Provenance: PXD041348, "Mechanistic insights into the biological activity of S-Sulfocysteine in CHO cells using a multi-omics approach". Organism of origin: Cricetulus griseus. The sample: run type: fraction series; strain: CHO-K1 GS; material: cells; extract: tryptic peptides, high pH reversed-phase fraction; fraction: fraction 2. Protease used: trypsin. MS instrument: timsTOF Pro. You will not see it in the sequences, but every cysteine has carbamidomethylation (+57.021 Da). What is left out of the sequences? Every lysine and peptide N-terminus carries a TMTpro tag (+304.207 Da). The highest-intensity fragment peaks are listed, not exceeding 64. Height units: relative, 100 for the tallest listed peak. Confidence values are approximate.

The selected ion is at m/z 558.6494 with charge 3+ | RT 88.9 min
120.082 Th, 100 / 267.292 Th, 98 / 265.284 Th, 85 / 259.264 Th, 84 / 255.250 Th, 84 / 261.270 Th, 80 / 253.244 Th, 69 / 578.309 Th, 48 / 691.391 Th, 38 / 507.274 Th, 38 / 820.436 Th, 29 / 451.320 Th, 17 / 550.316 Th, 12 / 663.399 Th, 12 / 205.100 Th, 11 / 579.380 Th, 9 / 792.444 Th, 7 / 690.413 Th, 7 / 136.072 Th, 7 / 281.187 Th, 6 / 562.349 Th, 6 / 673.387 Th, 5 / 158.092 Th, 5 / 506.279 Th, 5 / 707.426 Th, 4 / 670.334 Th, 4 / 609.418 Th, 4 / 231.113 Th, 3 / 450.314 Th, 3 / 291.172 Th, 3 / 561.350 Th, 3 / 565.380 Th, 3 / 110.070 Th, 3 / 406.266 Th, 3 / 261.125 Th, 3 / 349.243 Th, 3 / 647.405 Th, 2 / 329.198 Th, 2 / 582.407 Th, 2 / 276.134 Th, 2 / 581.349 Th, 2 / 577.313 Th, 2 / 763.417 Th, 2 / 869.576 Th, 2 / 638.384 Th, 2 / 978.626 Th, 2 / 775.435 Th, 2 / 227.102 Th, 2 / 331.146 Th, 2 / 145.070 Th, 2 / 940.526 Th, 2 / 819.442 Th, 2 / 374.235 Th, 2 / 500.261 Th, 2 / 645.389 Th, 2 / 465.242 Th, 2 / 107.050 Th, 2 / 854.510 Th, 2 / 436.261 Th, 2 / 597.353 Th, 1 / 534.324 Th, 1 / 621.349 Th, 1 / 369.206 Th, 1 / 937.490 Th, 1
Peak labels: 451.320 = y_1 +K; 579.380 = y_2 +Q; 707.426 = y_3 +Q; 854.510 = y_4 +F; 507.274 = b_2 +SD; 578.309 = b_3 +A; 691.391 = b_4 +L; 820.436 = b_5 +E; 562.349 = y_2-17; 690.413 = y_3-17; 673.387 = b_4-18; 550.316 = a_3; 663.399 = a_4; 792.444 = a_5; 120.082 = imm(F)
Top candidate: SDALEFQQK
Certainty: confident
Calculated mass: 1672.9281 Da; Intensity explained: 35%; Stretches of unproven order: S1-D2